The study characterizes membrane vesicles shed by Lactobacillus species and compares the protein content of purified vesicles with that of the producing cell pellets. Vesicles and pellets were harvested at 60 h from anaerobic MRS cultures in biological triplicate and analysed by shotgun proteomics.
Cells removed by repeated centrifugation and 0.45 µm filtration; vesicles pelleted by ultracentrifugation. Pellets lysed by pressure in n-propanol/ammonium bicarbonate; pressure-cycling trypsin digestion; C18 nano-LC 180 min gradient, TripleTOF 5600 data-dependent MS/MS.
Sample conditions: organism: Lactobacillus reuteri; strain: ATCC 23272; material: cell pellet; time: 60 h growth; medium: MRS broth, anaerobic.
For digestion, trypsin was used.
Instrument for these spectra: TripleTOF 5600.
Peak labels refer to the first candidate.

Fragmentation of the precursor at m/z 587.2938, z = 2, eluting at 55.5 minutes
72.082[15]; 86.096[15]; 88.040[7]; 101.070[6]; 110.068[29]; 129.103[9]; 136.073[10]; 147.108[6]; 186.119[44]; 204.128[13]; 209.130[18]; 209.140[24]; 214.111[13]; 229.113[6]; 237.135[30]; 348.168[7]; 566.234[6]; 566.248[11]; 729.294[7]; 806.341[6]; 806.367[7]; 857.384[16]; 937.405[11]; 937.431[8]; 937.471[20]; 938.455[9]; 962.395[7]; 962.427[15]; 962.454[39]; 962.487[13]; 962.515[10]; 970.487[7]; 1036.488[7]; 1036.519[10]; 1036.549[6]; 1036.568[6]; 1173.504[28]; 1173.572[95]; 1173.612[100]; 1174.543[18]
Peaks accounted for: {"147.108": "y1 +K", "204.128": "y2 +G", "937.471": "y8", "1036.519": "y9 +V", "237.135": "b2 +HV", "566.248": "b5 +EEA", "729.294": "b6 +Y", "857.384": "b7 +Q", "970.487": "b8 +L", "129.103": "y1-H2O", "186.119": "y2-H2O", "348.168": "b3-H2O", "209.140": "a2", "1173.572": "p", "72.082": "immonium V", "86.096": "immonium L/I", "101.070": "immonium Q", "110.068": "immonium H", "136.073": "immonium Y"}
Interpretation: HVEEAYQLGK
Certainty: 99%
Mods: none
Formula: C52H80N14O17
Theoretical neutral mass: 1172.5826 Da
Error: -8.1 ppm
Bond coverage: 7 of 9
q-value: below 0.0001
Source protein: NAD(P)H dehydrogenase (Quinone) (Lreu_1552, A5VLS1)